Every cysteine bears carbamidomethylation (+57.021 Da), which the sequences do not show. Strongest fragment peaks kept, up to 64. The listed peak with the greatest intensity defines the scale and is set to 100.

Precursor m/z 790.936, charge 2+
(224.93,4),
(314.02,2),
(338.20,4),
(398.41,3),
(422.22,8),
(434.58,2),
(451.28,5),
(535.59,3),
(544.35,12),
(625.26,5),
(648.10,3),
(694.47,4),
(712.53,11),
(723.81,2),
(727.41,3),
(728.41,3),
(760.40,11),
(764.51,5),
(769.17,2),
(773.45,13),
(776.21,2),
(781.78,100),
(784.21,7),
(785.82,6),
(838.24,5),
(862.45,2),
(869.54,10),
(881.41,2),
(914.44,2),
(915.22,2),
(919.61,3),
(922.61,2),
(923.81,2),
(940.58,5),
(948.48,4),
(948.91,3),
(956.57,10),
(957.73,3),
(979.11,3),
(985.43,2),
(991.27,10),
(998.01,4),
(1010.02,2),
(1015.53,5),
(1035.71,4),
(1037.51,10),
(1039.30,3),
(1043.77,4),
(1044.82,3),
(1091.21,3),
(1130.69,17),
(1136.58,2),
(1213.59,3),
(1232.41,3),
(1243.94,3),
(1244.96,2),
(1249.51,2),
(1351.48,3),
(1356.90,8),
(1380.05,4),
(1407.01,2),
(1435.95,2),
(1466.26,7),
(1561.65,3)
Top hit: HSLISSSPIDVNLAK
Probability correct: 99%
Close rivals: none
PTMs: none; Bonds covered: 9 of 14; Taxon: Desulfonema magnum; Precursor neutral mass: 1579.857 Da; Termini: one end was not made by the enzyme; Stretches of unproven order: H1-S2, P8-I9, N12-K15
Assignments: 224.93 -> b2, 338.20 -> b3, 451.28 -> b4, 544.35 -> y5, 625.26 -> b6, 694.47 -> b7-H2O, 712.53 -> b7, 781.78 -> precursor-H2O++, 869.54 -> y8, 922.61 -> b9, 956.57 -> y9, 957.73 -> y9 isotope, 1037.51 -> b10, 1043.77 -> y10, 1044.82 -> y10 isotope, 1130.69 -> y11, 1136.58 -> b11, 1356.90 -> y13

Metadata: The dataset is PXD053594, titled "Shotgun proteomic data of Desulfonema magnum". Sample source (organism): Desulfonema magnum str. Montpellier. Experimental condition: material: cells; medium: fumarate; extract: whole-cell lysate, in-solution tryptic digest (shotgun). The digesting enzyme was trypsin. These spectra were measured on Bruker Daltonics amaZon series. Fragments were measured at unit resolution, so match them within 0.5 m/z.